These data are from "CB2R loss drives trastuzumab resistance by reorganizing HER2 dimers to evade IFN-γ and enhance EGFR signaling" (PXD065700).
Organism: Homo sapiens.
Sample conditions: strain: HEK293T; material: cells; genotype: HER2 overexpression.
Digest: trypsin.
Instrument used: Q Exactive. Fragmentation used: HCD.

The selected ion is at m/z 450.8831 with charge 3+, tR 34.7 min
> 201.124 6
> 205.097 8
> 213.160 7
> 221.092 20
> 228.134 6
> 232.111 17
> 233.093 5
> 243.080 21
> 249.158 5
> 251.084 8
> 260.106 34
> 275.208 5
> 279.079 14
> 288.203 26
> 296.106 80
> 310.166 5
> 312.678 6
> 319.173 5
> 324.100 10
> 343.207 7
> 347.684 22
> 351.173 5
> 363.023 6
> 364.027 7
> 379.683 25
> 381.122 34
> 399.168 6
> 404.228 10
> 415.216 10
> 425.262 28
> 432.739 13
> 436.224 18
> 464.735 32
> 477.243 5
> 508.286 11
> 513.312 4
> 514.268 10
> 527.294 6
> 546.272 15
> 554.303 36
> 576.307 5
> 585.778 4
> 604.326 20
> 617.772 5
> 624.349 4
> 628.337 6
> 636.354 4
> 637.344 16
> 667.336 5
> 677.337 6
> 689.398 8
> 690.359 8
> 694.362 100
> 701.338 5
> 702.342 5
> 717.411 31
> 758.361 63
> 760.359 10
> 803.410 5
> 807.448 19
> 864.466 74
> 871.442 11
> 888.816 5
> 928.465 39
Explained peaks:
y_2: 288.203
y_3: 425.262
y_4: 554.303
y_5: 701.338
y_5²⁺: 351.173
y_6: 758.361
y_6²⁺: 379.683
y_7: 871.442
y_7²⁺: 436.224
y_8: 928.465
y_8²⁺: 464.735
y_9²⁺: 546.272
b_2: 260.106
y_5-CH4SO: 637.344
y_5-CH4SO²⁺: 319.173
y_6-CH4SO: 694.362
y_6-CH4SO²⁺: 347.684
y_7-CH4SO: 807.448
y_7-CH4SO²⁺: 404.228
y_8-CH4SO: 864.466
y_8-CH4SO²⁺: 432.739
y_9-CH4SO²⁺: 514.268
y_10-NH3²⁺: 617.772
a_2: 232.111
internal-GLG: 228.134
internal-C(cam)YG: 381.122
Match: VC(cam)YGLGM(ox)EHLR 0.99
Mods: carbamidomethylation on C2 and oxidation on M7 | Molecular formula: C57H91N17O17S2 | Monoisotopic mass: 1349.6220 Da | Intensity explained: 63% | Backbone bonds with an ion: 8 of 10 | Residues the ladder does not order: V1-C2, L10-R11